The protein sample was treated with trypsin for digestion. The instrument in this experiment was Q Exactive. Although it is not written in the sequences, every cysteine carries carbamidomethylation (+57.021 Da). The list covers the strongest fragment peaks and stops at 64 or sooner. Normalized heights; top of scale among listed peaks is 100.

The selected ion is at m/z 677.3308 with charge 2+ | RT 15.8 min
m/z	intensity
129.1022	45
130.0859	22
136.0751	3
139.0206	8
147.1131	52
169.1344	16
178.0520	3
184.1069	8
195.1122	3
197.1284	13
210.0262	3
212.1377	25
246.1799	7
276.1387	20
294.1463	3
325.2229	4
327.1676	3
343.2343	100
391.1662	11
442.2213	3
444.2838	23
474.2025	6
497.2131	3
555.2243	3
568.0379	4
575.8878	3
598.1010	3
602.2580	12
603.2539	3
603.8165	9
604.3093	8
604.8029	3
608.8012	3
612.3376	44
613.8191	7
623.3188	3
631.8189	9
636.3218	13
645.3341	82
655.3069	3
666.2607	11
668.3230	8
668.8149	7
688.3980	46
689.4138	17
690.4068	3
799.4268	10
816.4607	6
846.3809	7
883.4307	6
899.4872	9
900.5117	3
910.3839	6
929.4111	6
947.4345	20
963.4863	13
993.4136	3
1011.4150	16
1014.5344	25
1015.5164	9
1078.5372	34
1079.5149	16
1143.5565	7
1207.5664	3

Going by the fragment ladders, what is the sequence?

The precursor sits at m/z 677.3308 with charge 2+, so the neutral mass is 1352.647 Da.

Beginning at water plus a proton (19.018), read the y ions from the C-terminus:
y1 147.1131: +128.0953 = K
y2 246.1799: +99.0668 = V
y3 343.2343: +97.0544 = P
y4 444.2838: +101.0495 = T
y6 688.3980: +244.1142 = a gap (could be F + P, or L/I + M, in either order)
y7 816.4607: +128.0627 = Q
y8 963.4863: +147.0256 = M(+15.99)
The whole peptide (MH+) lies 390.17 above the last y ion, matching residues left unassigned

b series, N-terminal residue first, counted from a proton (1.007):
b2 276.1387: +275.1314 = a gap (could be F + Q, or K + M(+15.99), in either order)
b3 391.1662: +115.0275 = D
b5 666.2607: +275.0945 = a gap (could be M(+15.99) + Q, in either order)
b7 910.3839: +244.1232 = a gap (could be F + P, or L/I + M, in either order)
b8 1011.4150: +101.0311 = T
Between the last b ion and the whole peptide (MH+ - H2O): 324.23 = residues left unassigned

Partial sequence: [275.1314]DM[Oxidation]Q[244.1232]TPVK.

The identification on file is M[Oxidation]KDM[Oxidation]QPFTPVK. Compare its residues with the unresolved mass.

275.1314: M[Oxidation]K, 275.130 by calculation
244.1232: PF, 244.121 by calculation
Whole peptide: calculated 1352.647 Da, measured 1352.647.

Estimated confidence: high, 99%
Interpreted peaks:
129.1022 y1-H2O+
130.0859 y1-NH3+
147.1131 y1+
169.1344 internal PV-CO
197.1284 internal PV
246.1799 y2+
276.1387 b2+
325.2229 y3-H2O+
327.1676 b3-CH4SO+
343.2343 y3+
391.1662 b3+
444.2838 y4+
474.2025 b4-CH4SO+
497.2131 b8-H2O++
602.2580 b5-CH4SO+
603.8165 y10++
645.3341 p-CH4SO++
666.2607 b5+
668.3230 p-H2O++
668.8149 p-NH3++
688.3980 y6+
799.4268 y7-NH3+
816.4607 y7+
846.3809 b7-CH4SO+
910.3839 b7+
947.4345 b8-CH4SO+
963.4863 y8+
993.4136 b8-H2O+
1011.4150 b8+
1014.5344 y9-CH4SO+
1078.5372 y9+
1143.5565 b10-CH4SO+
1207.5664 b10+